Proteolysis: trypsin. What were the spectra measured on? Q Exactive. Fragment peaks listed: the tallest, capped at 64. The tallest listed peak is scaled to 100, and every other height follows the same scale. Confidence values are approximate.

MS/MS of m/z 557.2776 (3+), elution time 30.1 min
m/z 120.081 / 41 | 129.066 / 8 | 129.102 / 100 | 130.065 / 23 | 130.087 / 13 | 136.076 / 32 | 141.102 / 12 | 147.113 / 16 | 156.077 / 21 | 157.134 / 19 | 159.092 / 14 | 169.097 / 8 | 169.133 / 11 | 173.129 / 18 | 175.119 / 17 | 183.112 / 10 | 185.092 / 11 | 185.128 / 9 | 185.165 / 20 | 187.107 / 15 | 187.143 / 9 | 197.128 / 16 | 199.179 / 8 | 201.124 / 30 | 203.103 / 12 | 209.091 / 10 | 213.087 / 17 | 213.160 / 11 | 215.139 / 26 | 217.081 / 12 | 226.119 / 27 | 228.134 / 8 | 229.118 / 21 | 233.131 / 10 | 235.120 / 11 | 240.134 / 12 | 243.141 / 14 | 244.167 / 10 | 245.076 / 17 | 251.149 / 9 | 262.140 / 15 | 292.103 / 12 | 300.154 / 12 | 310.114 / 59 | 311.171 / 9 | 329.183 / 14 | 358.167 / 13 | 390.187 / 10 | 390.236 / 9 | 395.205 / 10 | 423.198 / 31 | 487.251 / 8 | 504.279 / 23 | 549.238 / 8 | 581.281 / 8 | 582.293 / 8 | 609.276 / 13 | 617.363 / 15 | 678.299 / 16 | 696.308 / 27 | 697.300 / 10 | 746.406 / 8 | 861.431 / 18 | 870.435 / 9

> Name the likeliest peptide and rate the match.
DGHLWSIDEINKDK
Match confidence: confident, 99%

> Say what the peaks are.
147.113 y1; 262.140 y2; 390.236 y3; 504.279 y4; 617.363 y5; 746.406 y6; 861.431 y7; 310.114 b3; 423.198 b4; 609.276 b5; 696.308 b6; 129.102 y1-H2O; 130.087 y1-NH3; 187.107 y3-NH3^2+; 487.251 y4-NH3; 292.103 b3-H2O; 678.299 b6-H2O; 395.205 a4; 581.281 a5; 159.092 W immonium

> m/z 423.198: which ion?
You are looking at b4 at m/z 423.198, which corresponds to the first 4 residues (DGHL), charge 1+.

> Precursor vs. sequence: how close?
The expected m/z is 557.2775, making the error +0.1 ppm.